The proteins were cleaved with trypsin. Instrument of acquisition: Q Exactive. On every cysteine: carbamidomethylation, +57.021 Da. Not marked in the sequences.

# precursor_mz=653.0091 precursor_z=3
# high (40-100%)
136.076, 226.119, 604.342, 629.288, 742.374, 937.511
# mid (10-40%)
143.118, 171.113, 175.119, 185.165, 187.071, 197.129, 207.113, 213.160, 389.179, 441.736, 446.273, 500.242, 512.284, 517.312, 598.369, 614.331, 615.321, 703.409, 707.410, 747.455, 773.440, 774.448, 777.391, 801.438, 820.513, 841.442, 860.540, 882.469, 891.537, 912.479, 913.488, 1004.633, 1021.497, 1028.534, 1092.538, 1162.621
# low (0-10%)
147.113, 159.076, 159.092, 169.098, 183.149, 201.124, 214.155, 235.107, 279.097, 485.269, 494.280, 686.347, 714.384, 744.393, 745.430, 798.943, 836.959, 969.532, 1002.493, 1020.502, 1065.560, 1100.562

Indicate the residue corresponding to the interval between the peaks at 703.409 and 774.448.
Delta = 71.039; match: alanine (A) (residue mass 71.037).

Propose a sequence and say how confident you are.
QIATFAYPQYAVSAGTLR (prob. 99%)

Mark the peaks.
y1 at 175.119, y4 at 446.273, y5 at 517.312, y6 at 604.342, y7 at 703.409, y8 at 774.448, y9 at 937.511, y10 at 1065.560, y11 at 1162.621, b6-H2O at 614.331, b7-H2O at 777.391, a2 at 214.155, internal-YPQ at 389.179, immonium Y at 136.076